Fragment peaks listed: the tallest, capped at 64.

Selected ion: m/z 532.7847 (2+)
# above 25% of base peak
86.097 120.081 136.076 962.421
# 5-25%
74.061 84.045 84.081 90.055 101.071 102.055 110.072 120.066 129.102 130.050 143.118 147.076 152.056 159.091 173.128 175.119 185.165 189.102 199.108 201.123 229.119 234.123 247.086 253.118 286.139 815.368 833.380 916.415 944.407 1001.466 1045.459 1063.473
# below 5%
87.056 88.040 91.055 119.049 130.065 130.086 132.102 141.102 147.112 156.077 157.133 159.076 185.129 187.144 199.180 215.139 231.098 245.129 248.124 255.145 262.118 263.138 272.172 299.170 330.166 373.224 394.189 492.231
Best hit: none found
Observed mass: 1063.555 Da

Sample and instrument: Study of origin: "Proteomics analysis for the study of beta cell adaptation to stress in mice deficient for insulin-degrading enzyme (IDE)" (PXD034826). Sample species: Mus musculus. The sample: strain: NOD; material: pancreatic islets. The enzyme used for digestion was trypsin. Which instrument? timsTOF. These are deconvoluted peaks, so an ion of higher charge, the precursor included, can appear at its 1+ m/z.